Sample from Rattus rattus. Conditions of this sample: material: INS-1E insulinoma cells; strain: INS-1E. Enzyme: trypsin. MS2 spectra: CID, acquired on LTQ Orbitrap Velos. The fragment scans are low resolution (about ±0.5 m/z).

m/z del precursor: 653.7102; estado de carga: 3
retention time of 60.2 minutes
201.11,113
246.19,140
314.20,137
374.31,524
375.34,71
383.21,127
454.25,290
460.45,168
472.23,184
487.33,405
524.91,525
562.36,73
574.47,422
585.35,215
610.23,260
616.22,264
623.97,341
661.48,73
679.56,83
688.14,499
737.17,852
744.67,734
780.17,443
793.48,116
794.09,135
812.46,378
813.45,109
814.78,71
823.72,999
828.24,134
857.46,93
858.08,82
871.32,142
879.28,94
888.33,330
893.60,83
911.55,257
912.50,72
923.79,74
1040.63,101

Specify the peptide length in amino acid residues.
Peptide length = 15 residues.

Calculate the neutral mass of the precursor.
1958.109 Da, where the mass equals 3 times (m/z − 1.00728).

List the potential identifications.
(ac)-AAESALQVVEK(itraq8)LQAR, probability 0.99

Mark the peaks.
{"201.11": "b4 2+", "246.19": "y2", "314.20": "b3", "374.31": "y3", "375.34": "y3 13C", "383.21": "b4-H2O", "454.25": "b5-H2O", "460.45": "y5 2+", "472.23": "b5", "487.33": "y4", "524.91": "y6 2+", "574.47": "y7 2+", "585.35": "b6", "616.22": "y14 3+", "623.97": "y8 2+", "688.14": "y9 2+", "737.17": "b11 2+", "744.67": "y10 2+", "780.17": "y11 2+", "793.48": "b12 2+", "812.46": "b8", "813.45": "b8 13C", "814.78": "y12-H2O 2+", "823.72": "y12 2+", "857.46": "b13 2+", "879.28": "y13-H2O 2+", "888.33": "y13 2+", "911.55": "b9", "912.50": "b9 13C", "923.79": "y14 2+", "1040.63": "b10"}

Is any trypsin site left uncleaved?
1, C-terminal to K11.

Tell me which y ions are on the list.
y2, y3, y4, y5, y6, y7, y8, y9, y10, y11, y12, y13 and y14.

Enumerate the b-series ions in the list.
b3, b4, b5, b6, b8, b9, b10, b11, b12 and b13.